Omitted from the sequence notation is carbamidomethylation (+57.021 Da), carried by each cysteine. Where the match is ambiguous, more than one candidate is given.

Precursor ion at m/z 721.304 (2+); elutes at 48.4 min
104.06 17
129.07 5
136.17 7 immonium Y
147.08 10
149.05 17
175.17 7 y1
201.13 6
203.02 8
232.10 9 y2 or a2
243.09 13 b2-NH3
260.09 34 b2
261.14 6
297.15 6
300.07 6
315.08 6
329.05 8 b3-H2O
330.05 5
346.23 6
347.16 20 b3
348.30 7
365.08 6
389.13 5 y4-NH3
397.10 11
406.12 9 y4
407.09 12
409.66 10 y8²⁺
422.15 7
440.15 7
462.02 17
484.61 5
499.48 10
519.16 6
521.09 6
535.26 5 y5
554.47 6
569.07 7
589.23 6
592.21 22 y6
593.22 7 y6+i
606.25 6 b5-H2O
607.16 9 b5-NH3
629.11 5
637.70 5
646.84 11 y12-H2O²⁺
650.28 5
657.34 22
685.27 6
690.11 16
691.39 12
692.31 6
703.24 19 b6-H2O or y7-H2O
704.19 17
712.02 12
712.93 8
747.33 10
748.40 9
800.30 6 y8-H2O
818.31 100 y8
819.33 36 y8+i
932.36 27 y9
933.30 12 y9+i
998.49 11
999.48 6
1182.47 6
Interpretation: MQSYNPEGESSGR
Confidence in the match: almost certain
PTMs: none
Elemental formula: C57H88N18O24S
Theoretical neutral mass: 1440.5940 Da
Matched intensity: 51%
Neutral mass: 1440.593 Da
Order not fixed by the main ion series: M1-Q2, P6-E7, S10-G12

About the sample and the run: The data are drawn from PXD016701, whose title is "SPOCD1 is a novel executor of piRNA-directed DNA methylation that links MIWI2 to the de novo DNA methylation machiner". Species of origin: Mus musculus. Sample conditions: material: foetal testis; time: embryonic day 16.5; genotype: Spocd1 HA-tagged (Spocd1HA/+); treatment: benzonase; extract: anti-HA immunoprecipitation. Enzyme: trypsin. Instrument: Orbitrap Fusion Lumos (fragmentation by HCD). Expect fragment mass errors of up to 0.5 m/z.